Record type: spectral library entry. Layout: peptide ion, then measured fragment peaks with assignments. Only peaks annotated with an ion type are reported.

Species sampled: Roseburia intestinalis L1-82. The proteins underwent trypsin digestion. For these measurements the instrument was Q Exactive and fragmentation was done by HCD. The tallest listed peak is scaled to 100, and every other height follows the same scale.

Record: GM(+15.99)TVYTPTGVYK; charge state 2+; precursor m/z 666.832
104.053	3	Imm-M
129.102	65	y1-18
130.086	20	y1-17
136.076	86	Imm-Y
141.066	22	b2-64
147.113	32	y1
171.113	5	internal-TP-28
173.128	38	internal-TV-28
177.069	12	a2
183.113	12	internal-TV-18
199.108	9	internal-TP
201.123	14	internal-TV
205.064	100	b2
237.123	6	internal-YT-28
240.134	6	internal-TGV-18
242.113	17	b3-64
256.128	10	internal-PTG
258.144	5	internal-TGV
265.118	8	internal-YT
278.115	6	a3
288.101	68	b3-18
306.111	48	b3
310.176	35	y2
355.197	23	internal-PTGV
387.169	25	b4-18
409.244	5	y3
466.266	11	y4
518.261	6	internal-PTGVY
567.312	5	y5
646.354	6	y6-18
664.365	80	y6
747.403	5	y7-18
765.413	42	y7
910.464	7	y8-18
928.477	74	y8
1027.546	22	y9
1128.597	22	y10
Estimated probability: 99%

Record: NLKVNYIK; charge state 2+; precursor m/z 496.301
72.081	25	Imm-V
84.081	47	Imm-K-17
86.097	100	Imm-L/I
87.056	6	a1
101.108	3	Imm-K
129.102	69	y1-18
130.086	28	y1-17
136.076	23	Imm-Y
147.113	39	y1
200.139	60	a2
211.108	1	b2-17
214.118	8	internal-VN
228.134	9	b2
242.186	5	y2-18
260.197	7	y2
278.114	4	internal-NY
339.202	3	b3-17
356.228	1	b3
374.223	2	y6-17^2
377.182	8	internal-VNY
382.737	5	y6^2
391.198	4	internal-NYI
423.261	3	y3
439.280	4	y7^2
455.297	3	b4
487.788	5	p-17^2
490.267	1	internal-VNYI
505.278	4	internal-KVNY
520.273	1	y4-17
537.304	10	y4
569.340	5	b5
636.370	17	y5
704.409	1	a6
715.374	3	b6-17
732.402	8	b6
764.466	25	y6
877.553	1	y7
Estimated probability: 99%